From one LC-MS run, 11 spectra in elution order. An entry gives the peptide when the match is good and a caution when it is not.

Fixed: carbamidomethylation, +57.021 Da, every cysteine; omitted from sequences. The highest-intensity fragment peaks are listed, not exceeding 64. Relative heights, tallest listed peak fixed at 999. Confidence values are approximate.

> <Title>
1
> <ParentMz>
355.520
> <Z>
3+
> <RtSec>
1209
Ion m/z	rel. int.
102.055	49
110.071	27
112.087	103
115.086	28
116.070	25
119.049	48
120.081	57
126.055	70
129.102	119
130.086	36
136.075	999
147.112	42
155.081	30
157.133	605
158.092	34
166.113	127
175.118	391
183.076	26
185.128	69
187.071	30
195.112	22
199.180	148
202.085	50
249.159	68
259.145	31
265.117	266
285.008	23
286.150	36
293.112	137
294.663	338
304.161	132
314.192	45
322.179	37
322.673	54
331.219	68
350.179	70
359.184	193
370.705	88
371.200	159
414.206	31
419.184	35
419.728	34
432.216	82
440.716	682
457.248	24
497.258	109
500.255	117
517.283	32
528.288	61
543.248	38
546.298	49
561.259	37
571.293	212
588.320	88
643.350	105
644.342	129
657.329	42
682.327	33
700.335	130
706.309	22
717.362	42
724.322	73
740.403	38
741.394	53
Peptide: ALYEAGERR, almost certain, 99%
Taxon: Homo sapiens
Assignments: 175.118 is y1 | 331.219 is y2 | 166.113 is y2^2 | 517.283 is y4 | 259.145 is y4^2 | 588.320 is y5 | 294.663 is y5^2 | 717.362 is y6 | 359.184 is y6^2 | 440.716 is y7^2 | 497.258 is y8^2 | 185.128 is b2 | 158.092 is y1-NH3 | 314.192 is y2-NH3 | 500.255 is y4-NH3 | 571.293 is y5-NH3 | 286.150 is y5-NH3^2 | 700.335 is y6-NH3 | 350.179 is y6-H2O^2 | 157.133 is a2 | 187.071 is GE internal | 265.117 is YE-CO internal | 293.112 is YE internal | 414.206 is AGER internal | 102.055 is imm. E | 112.087 is imm. R-NH3 | 136.075 is imm. Y

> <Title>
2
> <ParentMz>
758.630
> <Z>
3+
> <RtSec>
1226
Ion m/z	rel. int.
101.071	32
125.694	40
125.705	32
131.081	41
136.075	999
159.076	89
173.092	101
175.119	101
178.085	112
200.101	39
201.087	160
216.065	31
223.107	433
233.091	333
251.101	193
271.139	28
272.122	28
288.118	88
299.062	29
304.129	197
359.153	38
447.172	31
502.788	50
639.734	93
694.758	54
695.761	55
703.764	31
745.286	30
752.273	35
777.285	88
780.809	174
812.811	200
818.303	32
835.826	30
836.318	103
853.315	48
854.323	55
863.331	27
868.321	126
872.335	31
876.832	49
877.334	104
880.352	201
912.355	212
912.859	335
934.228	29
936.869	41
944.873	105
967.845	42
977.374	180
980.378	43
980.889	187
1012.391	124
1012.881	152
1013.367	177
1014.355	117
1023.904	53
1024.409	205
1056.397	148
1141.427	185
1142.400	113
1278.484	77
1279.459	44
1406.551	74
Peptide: YSAEAQAM(+15.99)QHQCTCCQER, almost certain, 99%
Taxon: Homo sapiens
Assignments: 175.119 is y1 | 752.273 is y5 | 853.315 is y6 | 1013.367 is y7 | 1141.427 is y8 | 1278.484 is y9 | 639.734 is y9^2 | 1406.551 is y10 | 703.764 is y10^2 | 777.285 is y11^2 | 812.811 is y12^2 | 876.832 is y13^2 | 912.355 is y14^2 | 1012.391 is y16^2 | 251.101 is b2 | 288.118 is y4-NH3^2 | 836.318 is y6-NH3 | 694.758 is y10-H2O^2 | 745.286 is y11-CH4SO^2 | 780.809 is y12-CH4SO^2 | 868.321 is y13-NH3^2 | 880.352 is y14-CH4SO^2 | 233.091 is b2-H2O | 304.129 is b3-H2O | 223.107 is a2 | 131.081 is SA-CO internal | 159.076 is SA internal | 173.092 is AE-CO internal | 200.101 is AQ internal | 201.087 is AE internal | 271.139 is AQA internal | 272.122 is AEA internal | 359.153 is SAEA internal | 101.071 is imm. Q | 136.075 is imm. Y | 912.859 is y14^2 isotope

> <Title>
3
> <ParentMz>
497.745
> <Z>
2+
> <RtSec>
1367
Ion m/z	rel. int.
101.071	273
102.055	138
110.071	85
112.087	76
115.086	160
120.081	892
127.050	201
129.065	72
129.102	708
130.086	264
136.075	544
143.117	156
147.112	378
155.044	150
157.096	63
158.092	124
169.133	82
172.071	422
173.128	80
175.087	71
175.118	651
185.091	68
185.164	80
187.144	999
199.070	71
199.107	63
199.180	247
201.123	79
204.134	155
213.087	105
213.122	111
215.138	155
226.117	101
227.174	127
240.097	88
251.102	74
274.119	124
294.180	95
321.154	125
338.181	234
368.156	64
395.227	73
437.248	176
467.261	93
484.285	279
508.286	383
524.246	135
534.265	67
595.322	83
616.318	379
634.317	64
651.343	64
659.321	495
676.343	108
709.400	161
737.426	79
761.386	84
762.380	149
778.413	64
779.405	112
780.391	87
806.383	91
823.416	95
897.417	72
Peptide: no reliable match

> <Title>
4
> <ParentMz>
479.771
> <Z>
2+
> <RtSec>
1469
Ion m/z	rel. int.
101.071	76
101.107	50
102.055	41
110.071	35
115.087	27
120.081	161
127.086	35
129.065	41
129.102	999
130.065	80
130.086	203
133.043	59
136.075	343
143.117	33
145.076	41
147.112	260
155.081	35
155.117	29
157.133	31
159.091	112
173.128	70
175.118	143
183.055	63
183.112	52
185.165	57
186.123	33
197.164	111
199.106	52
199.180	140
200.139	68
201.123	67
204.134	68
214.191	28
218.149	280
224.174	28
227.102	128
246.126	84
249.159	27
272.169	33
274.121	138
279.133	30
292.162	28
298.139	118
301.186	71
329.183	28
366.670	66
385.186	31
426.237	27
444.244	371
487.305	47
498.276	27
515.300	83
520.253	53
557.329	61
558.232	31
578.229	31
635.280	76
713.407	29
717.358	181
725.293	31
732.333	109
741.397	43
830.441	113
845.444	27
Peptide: KICLPEAK, almost certain, 99%
Taxon: Homo sapiens
Assignments: 147.112 is y1 | 218.149 is y2 | 444.244 is y4 | 557.329 is y5 | 717.358 is y6 | 830.441 is y7 | 515.300 is b4 | 741.397 is b6 | 129.102 is y1-H2O | 130.086 is y1-NH3 | 200.139 is y2-H2O | 201.123 is y2-NH3 | 329.183 is y3-H2O | 426.237 is y4-H2O | 224.174 is b2-H2O | 385.186 is b3-NH3 | 498.276 is b4-NH3 | 101.107 is a1 | 214.191 is a2 | 487.305 is a4 | 298.139 is PEA internal | 102.055 is imm. E | 133.043 is imm. C(cam)

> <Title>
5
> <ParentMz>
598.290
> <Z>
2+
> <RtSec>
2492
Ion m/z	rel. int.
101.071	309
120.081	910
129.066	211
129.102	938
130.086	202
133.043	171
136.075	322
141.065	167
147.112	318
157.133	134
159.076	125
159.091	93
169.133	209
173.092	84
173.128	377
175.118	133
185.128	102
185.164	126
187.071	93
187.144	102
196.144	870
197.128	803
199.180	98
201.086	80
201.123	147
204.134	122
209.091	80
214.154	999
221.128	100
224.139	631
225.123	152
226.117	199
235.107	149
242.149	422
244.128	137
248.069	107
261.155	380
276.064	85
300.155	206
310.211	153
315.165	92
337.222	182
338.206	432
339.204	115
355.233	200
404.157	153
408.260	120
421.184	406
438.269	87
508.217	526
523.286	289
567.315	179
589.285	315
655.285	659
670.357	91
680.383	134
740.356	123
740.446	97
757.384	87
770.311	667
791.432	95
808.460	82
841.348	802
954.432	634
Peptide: QLLADFSCNK, almost certain, 99%
Taxon: Homo sapiens
Assignments: 147.112 is y1 | 261.155 is y2 | 421.184 is y3 | 508.217 is y4 | 655.285 is y5 | 770.311 is y6 | 841.348 is y7 | 954.432 is y8 | 242.149 is b2 | 355.233 is b3 | 129.102 is y1-H2O | 130.086 is y1-NH3 | 244.128 is y2-NH3 | 404.157 is y3-NH3 | 224.139 is b2-H2O | 225.123 is b2-NH3 | 337.222 is b3-H2O | 338.206 is b3-NH3 | 408.260 is b4-H2O | 523.286 is b5-H2O | 670.357 is b6-H2O | 757.384 is b7-H2O | 101.071 is a1 | 214.154 is a2 | 589.285 is p-H2O^2 | 157.133 is LA-CO internal | 159.076 is AD-CO internal | 185.128 is LA internal | 187.071 is AD internal | 235.107 is FS internal | 248.069 is SC internal | 300.155 is LAD internal | 120.081 is imm. F | 133.043 is imm. C(cam)

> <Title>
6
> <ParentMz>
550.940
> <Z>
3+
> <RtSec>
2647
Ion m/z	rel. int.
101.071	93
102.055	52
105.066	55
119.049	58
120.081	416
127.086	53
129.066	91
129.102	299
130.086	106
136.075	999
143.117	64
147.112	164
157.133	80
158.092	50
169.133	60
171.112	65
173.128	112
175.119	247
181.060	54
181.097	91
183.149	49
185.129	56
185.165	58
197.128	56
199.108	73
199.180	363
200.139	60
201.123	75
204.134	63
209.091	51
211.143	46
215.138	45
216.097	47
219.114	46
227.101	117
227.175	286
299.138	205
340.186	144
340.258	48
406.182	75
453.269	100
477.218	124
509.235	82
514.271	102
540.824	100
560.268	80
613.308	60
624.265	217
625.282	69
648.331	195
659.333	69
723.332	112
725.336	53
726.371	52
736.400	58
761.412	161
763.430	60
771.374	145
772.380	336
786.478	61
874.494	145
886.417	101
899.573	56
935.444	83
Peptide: IPELLASGM(+15.99)VDNM(+15.99)TK, highly likely, 90%
Taxon: Homo sapiens
Assignments: 147.112 is y1 | 509.235 is y4 | 624.265 is y5 | 723.332 is y6 | 211.143 is b2 | 340.186 is b3 | 453.269 is b4 | 129.102 is y1-H2O | 130.086 is y1-NH3 | 560.268 is y5-CH4SO | 659.333 is y6-CH4SO | 763.430 is b8-H2O | 183.149 is a2 | 102.055 is imm. E

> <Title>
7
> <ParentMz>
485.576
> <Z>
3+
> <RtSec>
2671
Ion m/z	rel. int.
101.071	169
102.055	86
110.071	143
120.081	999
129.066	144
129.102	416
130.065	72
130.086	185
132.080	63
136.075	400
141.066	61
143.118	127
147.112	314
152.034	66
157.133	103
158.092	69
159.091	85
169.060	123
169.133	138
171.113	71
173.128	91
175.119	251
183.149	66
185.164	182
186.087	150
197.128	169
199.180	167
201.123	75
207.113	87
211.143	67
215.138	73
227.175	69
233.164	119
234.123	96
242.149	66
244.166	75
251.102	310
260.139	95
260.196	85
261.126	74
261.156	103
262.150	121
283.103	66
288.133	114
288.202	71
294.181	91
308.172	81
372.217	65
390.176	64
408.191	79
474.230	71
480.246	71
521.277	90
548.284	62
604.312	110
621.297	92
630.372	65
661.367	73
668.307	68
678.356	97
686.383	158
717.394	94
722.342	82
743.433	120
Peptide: GQNFQVLM(+15.99)IM(+15.99)NK, almost certain, 99%
Taxon: Homo sapiens
Assignments: 147.112 is y1 | 261.156 is y2 | 408.191 is y3 | 521.277 is y4 | 668.307 is y5 | 186.087 is b2 | 129.102 is y1-H2O | 130.086 is y1-NH3 | 604.312 is y5-CH4SO | 717.394 is y6-CH4SO | 169.060 is b2-NH3 | 283.103 is b3-NH3 | 158.092 is a2 | 390.176 is QNF internal | 101.071 is imm. Q | 120.081 is imm. F

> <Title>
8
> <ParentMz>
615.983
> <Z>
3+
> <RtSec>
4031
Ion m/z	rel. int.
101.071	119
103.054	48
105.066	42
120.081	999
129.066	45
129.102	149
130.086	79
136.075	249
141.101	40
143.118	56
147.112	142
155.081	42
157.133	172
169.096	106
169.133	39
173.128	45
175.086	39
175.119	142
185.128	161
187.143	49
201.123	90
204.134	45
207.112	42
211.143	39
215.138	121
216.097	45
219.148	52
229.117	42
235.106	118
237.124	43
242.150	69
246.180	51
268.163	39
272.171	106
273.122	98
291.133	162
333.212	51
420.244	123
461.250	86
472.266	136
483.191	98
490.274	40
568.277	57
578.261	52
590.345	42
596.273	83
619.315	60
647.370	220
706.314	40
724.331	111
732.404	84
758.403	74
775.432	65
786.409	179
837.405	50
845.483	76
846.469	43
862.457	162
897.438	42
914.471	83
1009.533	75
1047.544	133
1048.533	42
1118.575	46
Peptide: YTM(+15.99)ALQIFSQGGISSVK, almost certain, 99%
Taxon: Homo sapiens
Assignments: 147.112 is y1 | 246.180 is y2 | 333.212 is y3 | 420.244 is y4 | 590.345 is y6 | 647.370 is y7 | 775.432 is y8 | 862.457 is y9 | 1009.533 is y10 | 483.191 is b4 | 596.273 is b5 | 724.331 is b6 | 837.405 is b7 | 129.102 is y1-H2O | 130.086 is y1-NH3 | 758.403 is y8-NH3 | 578.261 is b5-H2O | 706.314 is b6-H2O | 237.124 is a2 | 568.277 is a5 | 157.133 is AL-CO internal | 173.128 is IS-CO internal | 185.128 is AL internal | 201.123 is IS internal | 207.112 is FS-CO internal | 216.097 is SQ internal | 235.106 is FS internal | 242.150 is LQ internal | 101.071 is imm. Q | 120.081 is imm. F | 136.075 is imm. Y

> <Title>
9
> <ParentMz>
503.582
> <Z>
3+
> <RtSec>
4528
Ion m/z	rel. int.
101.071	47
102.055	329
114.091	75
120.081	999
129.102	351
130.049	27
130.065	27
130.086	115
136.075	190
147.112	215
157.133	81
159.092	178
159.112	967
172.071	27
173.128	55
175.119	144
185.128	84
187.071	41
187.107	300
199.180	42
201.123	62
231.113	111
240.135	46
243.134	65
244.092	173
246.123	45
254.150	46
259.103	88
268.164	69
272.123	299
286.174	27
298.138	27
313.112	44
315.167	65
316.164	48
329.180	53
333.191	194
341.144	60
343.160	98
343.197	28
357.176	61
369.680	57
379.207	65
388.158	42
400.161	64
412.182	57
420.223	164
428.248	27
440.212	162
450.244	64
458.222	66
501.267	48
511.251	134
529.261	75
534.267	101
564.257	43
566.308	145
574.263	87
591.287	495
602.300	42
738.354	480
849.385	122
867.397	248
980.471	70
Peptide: SVVGDALEFGNSWK, almost certain, 99%
Taxon: Homo sapiens
Assignments: 147.112 is y1 | 333.191 is y2 | 420.223 is y3 | 534.267 is y4 | 591.287 is y5 | 738.354 is y6 | 369.680 is y6^2 | 867.397 is y7 | 980.471 is y8 | 187.107 is b2 | 286.174 is b3 | 343.197 is b4 | 458.222 is b5 | 529.261 is b6 | 129.102 is y1-H2O | 130.086 is y1-NH3 | 316.164 is y2-NH3 | 574.263 is y5-NH3 | 849.385 is y7-H2O | 268.164 is b3-H2O | 440.212 is b5-H2O | 511.251 is b6-H2O | 159.112 is a2 | 501.267 is a6 | 157.133 is AL-CO internal | 172.071 is GN internal | 185.128 is AL internal | 187.071 is DA internal | 243.134 is LE internal | 244.092 is GDA internal | 259.103 is GNS internal | 272.123 is VGD internal | 343.160 is VGDA internal | 357.176 is GDAL internal | 388.158 is NSW internal | 102.055 is imm. E | 120.081 is imm. F | 159.092 is imm. W

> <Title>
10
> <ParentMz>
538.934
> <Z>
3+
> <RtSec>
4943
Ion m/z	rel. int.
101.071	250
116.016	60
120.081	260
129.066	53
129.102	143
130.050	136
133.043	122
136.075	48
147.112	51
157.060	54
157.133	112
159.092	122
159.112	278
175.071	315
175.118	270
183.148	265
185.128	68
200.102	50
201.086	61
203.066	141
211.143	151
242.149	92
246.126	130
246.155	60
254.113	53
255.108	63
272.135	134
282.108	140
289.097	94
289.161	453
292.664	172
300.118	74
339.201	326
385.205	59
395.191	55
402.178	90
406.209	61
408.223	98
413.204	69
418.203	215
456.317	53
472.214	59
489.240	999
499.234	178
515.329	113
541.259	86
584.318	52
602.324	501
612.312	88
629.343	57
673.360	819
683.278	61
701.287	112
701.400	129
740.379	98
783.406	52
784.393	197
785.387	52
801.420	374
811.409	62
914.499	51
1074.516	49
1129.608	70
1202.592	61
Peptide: DSPIQCIQAIAENR, almost certain, 99%
Taxon: Homo sapiens
Assignments: 175.118 is y1 | 289.161 is y2 | 418.203 is y3 | 489.240 is y4 | 602.324 is y5 | 673.360 is y6 | 801.420 is y7 | 914.499 is y8 | 1202.592 is y10 | 203.066 is b2 | 300.118 is b3 | 413.204 is b4 | 541.259 is b5 | 701.287 is b6 | 272.135 is y2-NH3 | 472.214 is y4-NH3 | 584.318 is y5-H2O | 783.406 is y7-H2O | 784.393 is y7-NH3 | 282.108 is b3-H2O | 395.191 is b4-H2O | 683.278 is b6-H2O | 175.071 is a2 | 385.205 is a4 | 157.133 is AI-CO internal | 183.148 is PI-CO internal | 185.128 is AI internal | 200.102 is QA internal | 201.086 is AE internal | 211.143 is PI internal | 242.149 is IQ internal | 289.097 is QC internal | 339.201 is PIQ internal | 402.178 is IQC internal | 499.234 is PIQC internal | 612.312 is PIQCI internal | 740.379 is PIQCIQ internal | 101.071 is imm. Q | 133.043 is imm. C(cam)

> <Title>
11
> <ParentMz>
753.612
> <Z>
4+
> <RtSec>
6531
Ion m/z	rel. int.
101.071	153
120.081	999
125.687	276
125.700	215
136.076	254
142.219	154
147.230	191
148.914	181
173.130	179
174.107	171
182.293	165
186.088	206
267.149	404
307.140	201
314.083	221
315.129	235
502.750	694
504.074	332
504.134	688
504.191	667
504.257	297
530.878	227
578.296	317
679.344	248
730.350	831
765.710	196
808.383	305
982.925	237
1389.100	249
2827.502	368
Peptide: AENYPEVSIDQVGQVLTCSLETGLTCK, about even, 60%
Assignments: 307.140 is y2 | 578.296 is y5 | 679.344 is y6 | 808.383 is y7 | 315.129 is b3 | 101.071 is imm. Q | 136.076 is imm. Y

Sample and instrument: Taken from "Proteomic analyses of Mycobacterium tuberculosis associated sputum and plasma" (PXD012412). Species listed for the study: Mycobacterium tuberculosis and Homo sapiens. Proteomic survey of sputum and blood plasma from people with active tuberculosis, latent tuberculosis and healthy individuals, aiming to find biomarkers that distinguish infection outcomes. Protease used: trypsin. Which instrument and fragmentation? Q Exactive and HCD.